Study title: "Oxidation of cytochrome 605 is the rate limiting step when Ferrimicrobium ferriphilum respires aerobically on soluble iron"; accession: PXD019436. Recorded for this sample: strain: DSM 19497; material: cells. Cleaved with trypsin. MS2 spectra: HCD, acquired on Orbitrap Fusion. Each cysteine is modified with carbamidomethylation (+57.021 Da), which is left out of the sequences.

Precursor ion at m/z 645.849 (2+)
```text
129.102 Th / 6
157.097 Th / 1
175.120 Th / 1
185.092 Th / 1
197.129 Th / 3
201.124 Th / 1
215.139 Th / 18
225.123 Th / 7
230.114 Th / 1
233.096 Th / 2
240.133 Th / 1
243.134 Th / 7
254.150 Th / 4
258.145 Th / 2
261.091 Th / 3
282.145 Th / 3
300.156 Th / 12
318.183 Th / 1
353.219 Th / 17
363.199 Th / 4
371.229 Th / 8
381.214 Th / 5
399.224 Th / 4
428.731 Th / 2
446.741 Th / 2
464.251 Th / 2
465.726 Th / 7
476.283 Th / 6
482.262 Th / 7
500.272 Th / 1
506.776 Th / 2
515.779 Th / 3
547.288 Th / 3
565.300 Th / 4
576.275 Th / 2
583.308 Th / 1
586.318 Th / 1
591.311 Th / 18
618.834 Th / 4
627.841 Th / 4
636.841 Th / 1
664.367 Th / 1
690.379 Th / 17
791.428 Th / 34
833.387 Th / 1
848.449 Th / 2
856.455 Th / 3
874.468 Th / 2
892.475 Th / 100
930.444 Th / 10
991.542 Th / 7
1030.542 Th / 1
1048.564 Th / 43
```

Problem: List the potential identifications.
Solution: ELGVTTVDLTSR (confident, 99%)

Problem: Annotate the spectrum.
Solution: int. GV-CO 129.102, int. GV 157.097, y1 175.120, int. VT 201.124, a2 215.139, b2-H2O 225.123, int. GVT-H2O 240.133, b2 243.134, int. GVT 258.145, b3-H2O 282.145, b3 300.156, y3 363.199, a4 371.229, b4-H2O 381.214, b4 399.224, y8^2 446.741, y4 476.283, b5-H2O 482.262, b5 500.272, y10-H2O^2 515.779, b6-H2O 583.308, y5 591.311, prec-H2O^2 636.841, y6 690.379, y7 791.428, y8-H2O 874.468, y8 892.475, y9 991.542, y10 1048.564